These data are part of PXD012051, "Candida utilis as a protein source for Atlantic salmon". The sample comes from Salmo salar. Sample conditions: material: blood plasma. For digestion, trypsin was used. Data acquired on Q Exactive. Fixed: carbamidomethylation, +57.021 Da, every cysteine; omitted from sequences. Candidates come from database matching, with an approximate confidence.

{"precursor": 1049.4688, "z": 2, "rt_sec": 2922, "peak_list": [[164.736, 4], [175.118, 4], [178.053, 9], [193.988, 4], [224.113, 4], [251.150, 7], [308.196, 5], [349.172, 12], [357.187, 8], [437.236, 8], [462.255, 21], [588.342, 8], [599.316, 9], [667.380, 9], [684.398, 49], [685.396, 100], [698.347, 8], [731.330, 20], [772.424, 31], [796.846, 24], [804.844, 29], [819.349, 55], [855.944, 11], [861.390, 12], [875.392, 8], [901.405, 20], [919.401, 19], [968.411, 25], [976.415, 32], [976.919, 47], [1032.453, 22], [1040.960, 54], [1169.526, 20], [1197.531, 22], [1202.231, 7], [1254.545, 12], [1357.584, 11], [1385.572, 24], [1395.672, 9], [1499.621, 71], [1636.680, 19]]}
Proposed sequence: RAETGSESFTMGMNHLSDK
Confidence: 99%
Runners-up: none found
PTMs: none | Formula: C85H136N26O32S2 | Theoretical neutral mass: 2096.9255 Da | Precursor mass error: -1.2 ppm | Share of listed intensity explained: 50% | Bonds covered: 10 of 18 | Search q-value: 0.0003 | Organism: Salmo salar | Measured neutral mass: 2096.923 Da
Peak assignments:
- 251.150: int HL
- 349.172: y3
- 357.187: b3
- 462.255: y4
- 599.316: y5
- 731.330: b7
- 875.392: b16 2+
- 901.405: y8
- 976.415: b18 2+
- 976.919: b18 2+ M+1
- 1032.453: y9
- 1040.960: parent-NH3 2+
- 1169.526: a11
- 1197.531: b11
- 1254.545: b12
- 1357.584: a13
- 1385.572: b13
- 1499.621: b14
- 1636.680: b15